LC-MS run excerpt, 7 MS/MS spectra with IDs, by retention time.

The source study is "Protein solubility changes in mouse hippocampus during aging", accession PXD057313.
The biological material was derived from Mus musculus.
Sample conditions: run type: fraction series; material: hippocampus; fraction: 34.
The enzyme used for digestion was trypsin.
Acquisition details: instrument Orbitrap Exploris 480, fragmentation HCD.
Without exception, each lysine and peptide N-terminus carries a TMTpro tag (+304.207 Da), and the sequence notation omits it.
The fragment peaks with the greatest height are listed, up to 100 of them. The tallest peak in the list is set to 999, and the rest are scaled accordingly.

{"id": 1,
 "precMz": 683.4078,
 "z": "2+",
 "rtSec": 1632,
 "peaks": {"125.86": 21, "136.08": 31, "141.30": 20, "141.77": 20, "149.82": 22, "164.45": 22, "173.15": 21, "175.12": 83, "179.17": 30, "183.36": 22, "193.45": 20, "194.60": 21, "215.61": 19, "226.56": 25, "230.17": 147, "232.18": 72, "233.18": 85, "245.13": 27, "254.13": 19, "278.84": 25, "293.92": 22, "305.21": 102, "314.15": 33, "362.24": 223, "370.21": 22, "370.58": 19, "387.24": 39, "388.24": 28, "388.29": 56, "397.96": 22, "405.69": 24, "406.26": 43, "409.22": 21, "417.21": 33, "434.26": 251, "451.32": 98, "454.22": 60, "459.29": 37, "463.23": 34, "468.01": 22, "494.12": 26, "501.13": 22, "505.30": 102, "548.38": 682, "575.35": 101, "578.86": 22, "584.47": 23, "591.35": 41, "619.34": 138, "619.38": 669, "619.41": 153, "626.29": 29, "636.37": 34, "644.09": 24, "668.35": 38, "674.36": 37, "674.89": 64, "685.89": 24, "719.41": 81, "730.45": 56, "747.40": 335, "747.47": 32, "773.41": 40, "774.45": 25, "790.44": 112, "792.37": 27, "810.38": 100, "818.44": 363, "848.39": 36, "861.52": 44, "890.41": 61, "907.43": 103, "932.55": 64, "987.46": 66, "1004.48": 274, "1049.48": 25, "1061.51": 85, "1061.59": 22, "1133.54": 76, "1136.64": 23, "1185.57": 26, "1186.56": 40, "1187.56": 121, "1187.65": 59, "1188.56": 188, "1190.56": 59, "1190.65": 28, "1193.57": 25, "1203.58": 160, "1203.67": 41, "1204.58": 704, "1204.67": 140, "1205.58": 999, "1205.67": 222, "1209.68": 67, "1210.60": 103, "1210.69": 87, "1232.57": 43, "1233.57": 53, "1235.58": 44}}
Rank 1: EANQAPK
Chance of being right: 99%
Monoisotopic mass: 1364.7909 Da
Share of listed intensity explained: 30%
Cleavages seen: 6 of 6
Protein: Leucine-rich repeat-containing protein 59 (Lrrc59, Q922Q8)
Protein positions: 220-226
Peak labels: 451.32 y1, 548.38 y2, 619.41 y3, 747.47 y4, 861.52 y5, 932.55 y6, 434.26 b1, 505.30 b2, 619.34 b3, 747.40 b4, 818.44 b5, 730.45 y4-NH3, 406.26 a1, 591.35 a3, 719.41 a4, 790.44 a5, 674.89 prec-NH3++, 314.15 int. ANQ, 305.21 tag ion
Looks chimeric with: GPPPSYGGSSR [z=2] - 175.12 y1, 459.29 b2, 463.23 y5, 626.29 y6, 810.38 y8, 907.43 y9, 1004.48 y10

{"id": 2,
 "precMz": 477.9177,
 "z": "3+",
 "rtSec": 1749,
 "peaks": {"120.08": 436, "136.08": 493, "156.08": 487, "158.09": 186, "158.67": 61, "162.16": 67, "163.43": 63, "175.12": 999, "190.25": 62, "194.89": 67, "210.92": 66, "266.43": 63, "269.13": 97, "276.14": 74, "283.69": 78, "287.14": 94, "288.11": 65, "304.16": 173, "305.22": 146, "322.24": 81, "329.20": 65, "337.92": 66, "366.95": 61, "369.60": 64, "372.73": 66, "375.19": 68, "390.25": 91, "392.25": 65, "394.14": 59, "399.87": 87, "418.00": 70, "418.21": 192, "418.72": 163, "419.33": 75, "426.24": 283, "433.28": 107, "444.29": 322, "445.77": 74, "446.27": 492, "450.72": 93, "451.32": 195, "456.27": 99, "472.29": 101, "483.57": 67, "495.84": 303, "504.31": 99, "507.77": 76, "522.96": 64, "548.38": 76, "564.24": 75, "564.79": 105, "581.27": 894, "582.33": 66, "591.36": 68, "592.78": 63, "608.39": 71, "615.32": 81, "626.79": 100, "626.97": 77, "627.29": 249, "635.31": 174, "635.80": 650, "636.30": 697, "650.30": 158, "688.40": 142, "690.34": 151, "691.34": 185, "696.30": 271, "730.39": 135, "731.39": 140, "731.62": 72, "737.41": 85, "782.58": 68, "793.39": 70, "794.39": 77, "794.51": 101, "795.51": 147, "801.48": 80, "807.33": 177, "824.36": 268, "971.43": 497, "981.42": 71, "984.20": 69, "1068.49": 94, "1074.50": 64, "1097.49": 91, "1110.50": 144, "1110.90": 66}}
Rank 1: RFQDYNER
Chance of being right: 99%
Monoisotopic mass: 1430.7227 Da
Share of listed intensity explained: 39%
Cleavages seen: 7 of 7
Protein: Cullin-9 (Cul9, Q80TT8)
Protein positions: 2296-2303
Peak labels: 175.12 y1, 304.16 y2, 418.21 y3, 581.27 y4, 696.30 y5, 824.36 y6, 971.43 y7, 608.39 b2, 426.24 b4++, 507.77 b5++, 564.79 b6++, 158.09 y1-NH3, 287.14 y2-NH3, 564.24 y4-NH3, 807.33 y6-NH3, 591.36 b2-NH3, 120.08 Imm-F, 136.08 Imm-Y, 305.22 tag ion

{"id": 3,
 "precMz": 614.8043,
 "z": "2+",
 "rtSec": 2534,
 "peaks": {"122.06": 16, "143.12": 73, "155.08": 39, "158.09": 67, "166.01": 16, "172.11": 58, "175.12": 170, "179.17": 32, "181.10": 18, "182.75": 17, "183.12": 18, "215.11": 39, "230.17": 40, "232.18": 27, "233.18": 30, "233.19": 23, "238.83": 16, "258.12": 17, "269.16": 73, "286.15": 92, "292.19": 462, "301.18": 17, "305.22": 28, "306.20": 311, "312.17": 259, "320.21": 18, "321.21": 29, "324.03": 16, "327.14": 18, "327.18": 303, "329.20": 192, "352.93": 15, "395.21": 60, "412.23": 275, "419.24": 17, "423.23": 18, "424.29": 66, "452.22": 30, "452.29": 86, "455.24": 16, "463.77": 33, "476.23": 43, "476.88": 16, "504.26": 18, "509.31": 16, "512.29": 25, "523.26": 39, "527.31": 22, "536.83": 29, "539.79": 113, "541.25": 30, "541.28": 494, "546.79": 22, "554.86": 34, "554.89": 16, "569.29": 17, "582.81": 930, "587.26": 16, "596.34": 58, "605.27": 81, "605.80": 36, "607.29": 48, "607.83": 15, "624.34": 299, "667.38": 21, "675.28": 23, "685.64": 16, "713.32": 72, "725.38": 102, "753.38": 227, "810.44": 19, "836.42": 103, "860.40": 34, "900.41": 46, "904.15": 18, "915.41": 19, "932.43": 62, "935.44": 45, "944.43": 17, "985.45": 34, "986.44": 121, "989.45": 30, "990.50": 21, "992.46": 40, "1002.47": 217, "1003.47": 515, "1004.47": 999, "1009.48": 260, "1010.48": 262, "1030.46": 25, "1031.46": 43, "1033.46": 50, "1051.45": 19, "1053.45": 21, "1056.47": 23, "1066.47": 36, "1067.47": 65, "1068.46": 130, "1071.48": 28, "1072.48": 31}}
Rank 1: FGDEM(ox)PGR
Chance of being right: 99%
Monoisotopic mass: 1227.5879 Da
Share of listed intensity explained: 40%
Cleavages seen: 6 of 7
Peak labels: 175.12 y1, 329.20 y3, 476.23 y4, 605.27 y5, 452.29 b1, 509.31 b2, 624.34 b3, 753.38 b4, 900.41 b5, 158.09 y1-NH3, 215.11 y2-NH3, 312.17 y3-NH3, 412.23 y4-CH4SO, 541.28 y5-CH4SO, 587.26 y5-H2O, 713.32 y7-CH4SO, 836.42 b5-CH4SO, 424.29 a1, 596.34 a3, 725.38 a4, 582.81 prec-CH4SO++, 605.80 prec-H2O++, 305.22 tag ion

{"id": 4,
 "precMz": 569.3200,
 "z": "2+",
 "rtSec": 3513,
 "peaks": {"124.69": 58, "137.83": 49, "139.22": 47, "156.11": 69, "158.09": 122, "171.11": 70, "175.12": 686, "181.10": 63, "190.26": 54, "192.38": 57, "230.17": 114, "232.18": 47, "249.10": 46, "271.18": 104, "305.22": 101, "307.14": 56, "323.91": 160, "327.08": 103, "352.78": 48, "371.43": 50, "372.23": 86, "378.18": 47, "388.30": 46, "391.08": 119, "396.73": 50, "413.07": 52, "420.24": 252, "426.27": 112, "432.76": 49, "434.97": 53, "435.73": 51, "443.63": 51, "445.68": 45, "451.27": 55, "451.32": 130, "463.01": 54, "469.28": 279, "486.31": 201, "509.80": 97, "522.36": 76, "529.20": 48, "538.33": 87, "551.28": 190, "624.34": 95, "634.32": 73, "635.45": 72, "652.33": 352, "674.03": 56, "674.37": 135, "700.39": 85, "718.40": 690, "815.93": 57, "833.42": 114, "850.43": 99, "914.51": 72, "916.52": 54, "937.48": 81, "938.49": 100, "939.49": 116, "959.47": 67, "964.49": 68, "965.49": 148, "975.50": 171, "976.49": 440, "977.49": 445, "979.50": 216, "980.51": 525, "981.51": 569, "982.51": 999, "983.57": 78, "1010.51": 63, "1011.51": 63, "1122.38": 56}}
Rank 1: DMTPTIR
Chance of being right: 90%
Monoisotopic mass: 1136.6184 Da
Share of listed intensity explained: 33%
Cleavages seen: 5 of 6
Protein: Receptor-binding cancer antigen expressed on SiSo cells (Ebag9, Q9D0V7)
Protein positions: 97-103
Peak labels: 175.12 y1, 486.31 y4, 718.40 y6, 420.24 b1, 551.28 b2, 652.33 b3, 850.43 b5, 158.09 y1-NH3, 271.18 y2-NH3, 372.23 y3-NH3, 469.28 y4-NH3, 700.39 y6-H2O, 634.32 b3-H2O, 624.34 a3, 305.22 tag ion

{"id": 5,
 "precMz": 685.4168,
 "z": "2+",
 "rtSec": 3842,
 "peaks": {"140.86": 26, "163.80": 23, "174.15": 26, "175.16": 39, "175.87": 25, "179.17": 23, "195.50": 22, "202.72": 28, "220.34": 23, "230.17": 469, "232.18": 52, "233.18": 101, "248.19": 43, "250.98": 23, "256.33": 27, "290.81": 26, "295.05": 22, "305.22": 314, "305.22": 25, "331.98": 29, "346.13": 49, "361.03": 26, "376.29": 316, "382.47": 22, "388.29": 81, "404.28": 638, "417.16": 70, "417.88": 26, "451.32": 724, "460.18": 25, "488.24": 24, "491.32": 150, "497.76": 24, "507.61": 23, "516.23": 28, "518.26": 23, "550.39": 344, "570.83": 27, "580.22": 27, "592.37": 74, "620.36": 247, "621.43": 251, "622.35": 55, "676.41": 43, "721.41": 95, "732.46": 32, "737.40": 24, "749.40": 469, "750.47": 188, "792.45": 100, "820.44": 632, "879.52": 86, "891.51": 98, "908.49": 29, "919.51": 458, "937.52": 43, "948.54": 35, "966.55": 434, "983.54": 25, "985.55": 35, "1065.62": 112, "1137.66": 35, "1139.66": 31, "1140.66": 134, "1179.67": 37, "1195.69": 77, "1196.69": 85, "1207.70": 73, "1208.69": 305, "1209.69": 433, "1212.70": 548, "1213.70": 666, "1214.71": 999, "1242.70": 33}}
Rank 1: VSEEAVK
Chance of being right: 99%
Monoisotopic mass: 1368.8110 Da
Share of listed intensity explained: 53%
Cleavages seen: 6 of 6
Protein: Protein phosphatase 1B (Ppm1b, P36993)
Protein positions: 301-307
Peak labels: 451.32 y1, 550.39 y2, 621.43 y3, 750.47 y4, 879.52 y5, 966.55 y6, 404.28 b1, 491.32 b2, 620.36 b3, 749.40 b4, 820.44 b5, 919.51 b6, 732.46 y4-H2O, 948.54 y6-H2O, 376.29 a1, 592.37 a3, 721.41 a4, 792.45 a5, 891.51 a6, 676.41 prec-H2O++, 346.13 int. SEE, 417.16 int. SEEA, 305.22 tag ion

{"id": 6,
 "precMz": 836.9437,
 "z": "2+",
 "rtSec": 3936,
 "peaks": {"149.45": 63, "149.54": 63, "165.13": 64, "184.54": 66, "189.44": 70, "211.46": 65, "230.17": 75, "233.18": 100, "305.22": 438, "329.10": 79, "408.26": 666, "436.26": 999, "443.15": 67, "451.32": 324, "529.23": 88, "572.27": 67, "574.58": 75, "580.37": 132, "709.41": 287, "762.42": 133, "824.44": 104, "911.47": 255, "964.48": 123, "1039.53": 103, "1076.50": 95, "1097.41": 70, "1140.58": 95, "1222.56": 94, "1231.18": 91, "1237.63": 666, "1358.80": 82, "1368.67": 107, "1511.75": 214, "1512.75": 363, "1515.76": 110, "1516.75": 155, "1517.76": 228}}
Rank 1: MPTQSDEEK
Chance of being right: 99%
Monoisotopic mass: 1671.8635 Da
Share of listed intensity explained: 67%
Cleavages seen: 8 of 8
Protein: Metastasis-associated protein MTA3 (Mta3, Q924K8)
Protein positions: 416-424
Peak labels: 451.32 y1, 580.37 y2, 709.41 y3, 824.44 y4, 911.47 y5, 1039.53 y6, 1140.58 y7, 1237.63 y8, 436.26 b1, 762.42 b4, 964.48 b6, 1222.56 b8, 1076.50 b7-NH3, 408.26 a1, 529.23 int. PTQSD, 305.22 tag ion

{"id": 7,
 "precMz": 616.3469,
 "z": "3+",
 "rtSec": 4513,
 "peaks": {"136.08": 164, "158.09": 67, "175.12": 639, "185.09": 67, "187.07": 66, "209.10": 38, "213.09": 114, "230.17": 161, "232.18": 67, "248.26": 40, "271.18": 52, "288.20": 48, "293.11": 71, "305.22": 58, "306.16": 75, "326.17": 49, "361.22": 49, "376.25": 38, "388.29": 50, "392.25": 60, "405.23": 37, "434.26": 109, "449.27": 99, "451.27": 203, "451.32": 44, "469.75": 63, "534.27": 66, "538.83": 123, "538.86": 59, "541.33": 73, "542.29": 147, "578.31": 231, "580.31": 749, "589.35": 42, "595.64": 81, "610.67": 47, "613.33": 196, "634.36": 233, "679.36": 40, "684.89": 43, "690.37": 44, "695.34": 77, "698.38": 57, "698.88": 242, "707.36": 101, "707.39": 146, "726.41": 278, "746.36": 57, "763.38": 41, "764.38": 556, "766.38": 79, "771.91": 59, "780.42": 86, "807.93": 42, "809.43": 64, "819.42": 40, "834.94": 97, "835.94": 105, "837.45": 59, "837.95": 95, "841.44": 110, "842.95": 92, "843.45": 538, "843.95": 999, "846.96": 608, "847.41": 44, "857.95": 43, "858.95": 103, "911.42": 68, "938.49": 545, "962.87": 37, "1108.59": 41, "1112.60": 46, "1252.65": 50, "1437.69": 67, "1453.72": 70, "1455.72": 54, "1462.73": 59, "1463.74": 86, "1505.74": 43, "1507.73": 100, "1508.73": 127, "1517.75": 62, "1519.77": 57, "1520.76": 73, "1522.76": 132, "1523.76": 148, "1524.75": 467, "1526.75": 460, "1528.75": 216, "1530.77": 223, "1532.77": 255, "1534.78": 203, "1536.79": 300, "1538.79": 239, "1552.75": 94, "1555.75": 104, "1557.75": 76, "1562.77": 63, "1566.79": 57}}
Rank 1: ESQKADEYLR
Chance of being right: 99%
Monoisotopic mass: 1846.0082 Da
Share of listed intensity explained: 22%
Cleavages seen: 7 of 9
Protein: Vacuolar protein sorting-associated protein 16 homolog (Vps16, Q920Q4)
Protein positions: 359-368
Peak labels: 175.12 y1, 288.20 y2, 451.27 y3, 580.31 y4, 695.34 y5, 766.38 y6, 707.39 y9++, 434.26 b1, 541.33 b4++, 634.36 b6++, 698.88 b7++, 780.42 b8++, 158.09 y1-NH3, 271.18 y2-NH3, 698.38 y9-H2O++, 690.37 b7-NH3++, 610.67 prec-NH3+++, 136.08 Imm-Y, 305.22 tag ion